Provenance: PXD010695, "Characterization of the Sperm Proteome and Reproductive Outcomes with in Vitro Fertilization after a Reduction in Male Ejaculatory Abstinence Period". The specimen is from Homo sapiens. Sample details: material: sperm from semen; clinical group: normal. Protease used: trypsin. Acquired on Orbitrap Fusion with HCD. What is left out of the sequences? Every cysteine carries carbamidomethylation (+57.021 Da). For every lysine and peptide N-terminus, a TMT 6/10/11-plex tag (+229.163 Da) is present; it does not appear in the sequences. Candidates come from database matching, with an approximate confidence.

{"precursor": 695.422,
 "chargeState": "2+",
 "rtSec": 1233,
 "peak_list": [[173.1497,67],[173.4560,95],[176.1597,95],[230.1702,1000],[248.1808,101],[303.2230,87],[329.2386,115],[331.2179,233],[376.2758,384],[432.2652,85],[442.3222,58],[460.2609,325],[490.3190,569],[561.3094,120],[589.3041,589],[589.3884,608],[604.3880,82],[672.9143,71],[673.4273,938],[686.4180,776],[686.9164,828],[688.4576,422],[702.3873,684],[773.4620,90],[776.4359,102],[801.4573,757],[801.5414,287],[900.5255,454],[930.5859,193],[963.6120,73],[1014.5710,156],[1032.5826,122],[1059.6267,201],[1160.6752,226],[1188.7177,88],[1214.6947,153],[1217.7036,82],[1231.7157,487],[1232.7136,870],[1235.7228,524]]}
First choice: TEELVVNK, almost certain, 99%
PTMs: only the fixed ones; Calculated monoisotopic mass: 1388.8281 Da; Explained intensity: 67%; Backbone bonds with an ion: 7 of 7; Source protein: Semenogelin-2 (SEMG2, Q02383); Protein's organism: Homo sapiens; Cleavage: one end was not made by the enzyme; Residues the ladder does not order: none
Peaks accounted for: 376.2758 is y1, 490.3190 is y2, 589.3884 is y3, 688.4576 is y4, 801.5414 is y5, 930.5859 is y6, 1059.6267 is y7, 331.2179 is b1, 460.2609 is b2, 589.3041 is b3, 702.3873 is b4, 801.4573 is b5, 900.5255 is b6, 1014.5710 is b7, 303.2230 is a1, 432.2652 is a2, 561.3094 is a3, 773.4620 is a5, 686.4180 is prec-18^2, 230.1702 is intact tag, 686.9164 is prec-18^2 isotope